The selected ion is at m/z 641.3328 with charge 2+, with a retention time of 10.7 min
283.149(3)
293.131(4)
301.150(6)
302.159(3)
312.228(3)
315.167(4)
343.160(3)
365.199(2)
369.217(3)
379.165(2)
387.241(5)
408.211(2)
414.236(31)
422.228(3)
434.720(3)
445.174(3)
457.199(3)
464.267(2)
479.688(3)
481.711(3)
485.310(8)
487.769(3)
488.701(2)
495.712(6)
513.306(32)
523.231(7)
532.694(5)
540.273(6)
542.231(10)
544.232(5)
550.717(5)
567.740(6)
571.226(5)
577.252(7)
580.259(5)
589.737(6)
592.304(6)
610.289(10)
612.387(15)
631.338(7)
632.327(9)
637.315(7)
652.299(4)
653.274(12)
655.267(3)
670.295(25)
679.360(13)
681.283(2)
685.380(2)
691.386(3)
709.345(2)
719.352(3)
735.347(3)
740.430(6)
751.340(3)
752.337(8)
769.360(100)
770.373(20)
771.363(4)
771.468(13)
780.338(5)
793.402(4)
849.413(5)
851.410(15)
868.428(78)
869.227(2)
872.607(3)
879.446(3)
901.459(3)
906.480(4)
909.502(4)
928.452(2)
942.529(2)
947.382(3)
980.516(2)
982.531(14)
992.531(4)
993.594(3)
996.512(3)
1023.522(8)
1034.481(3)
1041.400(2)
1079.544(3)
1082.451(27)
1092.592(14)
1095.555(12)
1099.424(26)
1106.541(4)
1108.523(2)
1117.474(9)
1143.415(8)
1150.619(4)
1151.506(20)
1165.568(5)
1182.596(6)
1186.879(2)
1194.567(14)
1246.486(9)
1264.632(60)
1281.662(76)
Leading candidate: VSNLVVQHNTGN
Estimated confidence: firm
Molecular formula: C53H88N18O19 | Monoisotopic mass: 1280.6473 Da | Order taken from the database: H8-T10, G11-N12
What each peak is:
| m/z | ion |
|---|---|
| 301.150 | b3 |
| 312.228 | int. LVV |
| 315.167 | int. SNL |
| 414.236 | b4 |
| 434.720 | y8++ |
| 485.310 | a5 |
| 513.306 | b5 |
| 542.231 | y5 |
| 632.327 | precursor-H2O++ |
| 653.274 | y6-NH3 |
| 670.295 | y6 |
| 740.430 | b7 |
| 751.340 | y7-H2O |
| 752.337 | y7-NH3 |
| 769.360 | y7 |
| 851.410 | y8-NH3 |
| 868.428 | y8 |
| 1092.592 | b10 |
| 1095.555 | y10 |
| 1165.568 | y11-NH3 |
| 1182.596 | y11 |
| 1281.662 | precursor |

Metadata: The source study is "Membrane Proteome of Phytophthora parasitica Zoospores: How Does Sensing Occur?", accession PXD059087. The biological source of the sample is Phytophthora nicotianae. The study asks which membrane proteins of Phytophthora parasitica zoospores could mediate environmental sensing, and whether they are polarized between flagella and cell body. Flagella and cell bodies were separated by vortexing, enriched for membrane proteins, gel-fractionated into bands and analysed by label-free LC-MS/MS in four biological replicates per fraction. Recorded for this sample: material: zoospore flagella membrane fraction; time: zoospore stage; medium: V8 liquid medium, then 2% water agar for 7 days, zoospores released in water; extract: membrane-enriched (Mem-PER), SDS-PAGE gel band in-gel tryptic digest. Digestion protease: trypsin. The measurements were made on timsTOF Pro.